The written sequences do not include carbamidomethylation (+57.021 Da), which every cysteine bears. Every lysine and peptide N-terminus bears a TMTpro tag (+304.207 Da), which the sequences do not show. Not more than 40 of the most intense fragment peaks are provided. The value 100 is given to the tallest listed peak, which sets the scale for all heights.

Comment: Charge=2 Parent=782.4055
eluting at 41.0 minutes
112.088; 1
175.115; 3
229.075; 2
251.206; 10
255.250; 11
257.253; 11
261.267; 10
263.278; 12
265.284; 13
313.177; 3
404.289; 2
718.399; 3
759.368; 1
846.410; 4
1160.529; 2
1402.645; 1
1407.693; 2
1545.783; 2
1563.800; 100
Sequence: VAGADSPQSSANR
Confidence in the match: strong
Formula: C57[13C]7H107N19[15N]2O24; Theoretical neutral mass: 1562.7973 Da; Error: -0.6 ppm; Bond coverage: 3 of 12; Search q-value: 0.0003; Organism: Cricetulus griseus; Measured neutral mass: 1562.796 Da; Specificity: one end was not made by the enzyme; Residues whose order the peaks leave open: A2-D5, P7-R13
Peak assignments: 112.09 = imm. R-17 | 404.29 = b1 | 718.40 = b5 | 759.37 = y7 | 846.41 = y8 | 1160.53 = y12 | 1563.80 = precursor

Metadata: Sample origin: Cricetulus griseus. Recorded for this sample: run type: fraction series; strain: CHO-K1 GS; material: cells; extract: tryptic peptides, high pH reversed-phase fraction; fraction: fraction 1. The sample was digested using trypsin. Acquisition was done on timsTOF Pro.